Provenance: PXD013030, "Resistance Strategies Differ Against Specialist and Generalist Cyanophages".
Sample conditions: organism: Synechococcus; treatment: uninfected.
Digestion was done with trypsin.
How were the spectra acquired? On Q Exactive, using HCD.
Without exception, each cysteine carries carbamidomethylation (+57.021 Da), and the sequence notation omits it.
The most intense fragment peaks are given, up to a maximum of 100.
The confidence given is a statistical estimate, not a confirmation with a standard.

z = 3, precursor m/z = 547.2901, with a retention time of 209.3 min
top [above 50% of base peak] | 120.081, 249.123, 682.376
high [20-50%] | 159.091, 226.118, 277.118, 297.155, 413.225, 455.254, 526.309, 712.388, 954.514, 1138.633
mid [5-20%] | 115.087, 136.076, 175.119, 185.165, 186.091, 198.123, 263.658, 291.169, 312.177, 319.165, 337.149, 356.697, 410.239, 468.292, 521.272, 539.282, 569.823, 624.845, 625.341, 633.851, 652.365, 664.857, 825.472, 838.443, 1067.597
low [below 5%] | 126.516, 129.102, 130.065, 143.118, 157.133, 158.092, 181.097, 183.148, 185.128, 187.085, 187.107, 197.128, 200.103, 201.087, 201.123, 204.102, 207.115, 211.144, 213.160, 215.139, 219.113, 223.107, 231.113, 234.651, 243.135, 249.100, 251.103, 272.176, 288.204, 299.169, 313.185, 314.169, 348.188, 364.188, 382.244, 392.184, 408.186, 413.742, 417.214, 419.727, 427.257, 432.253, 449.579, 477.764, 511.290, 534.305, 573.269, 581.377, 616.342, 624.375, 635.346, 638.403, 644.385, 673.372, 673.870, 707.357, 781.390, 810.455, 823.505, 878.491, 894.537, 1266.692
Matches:
  FEPQALELWITHR - 0.99
Formula: C77H114N20O20 | Backbone bonds with an ion: 11 of 12 | Order not fixed by the main ion series: F1-E2
Peak identities: immonium F at 120.081; a2 at 249.123; y11++ at 682.376; y3 at 413.225; y4 at 526.309; PQ internal at 226.118; y5 at 712.388; immonium W at 159.091; b2 at 277.118; y9 at 1138.633; PQA internal at 297.155; y11+++ at 455.254; y7 at 954.514; PQALEL internal at 652.365; PQALE internal at 539.282; y6 at 825.472; y8 at 1067.597; y1 at 175.119; PQAL internal at 410.239; y10-NH3++ at 625.341; y2 at 312.177; y10++ at 633.851; PQ-CO internal at 198.123; y9++ at 569.823; y4++ at 263.658; y5++ at 356.697; y10-H2O++ at 624.845; y10 at 1266.692; y5-NH3++ at 348.188; AL-CO internal at 157.133; y3++ at 207.115; AL internal at 185.128; y11-H2O++ isotope at 673.870; ALE internal at 314.169; y8++ at 534.305; LE internal at 243.135; y11-H2O++ at 673.372; QAL internal at 313.185; y7++ at 477.764; ALEL internal at 427.257; IT internal at 215.139; b5 at 573.269; IT-H2O internal at 197.128; y1-NH3 at 158.092; QA internal at 200.103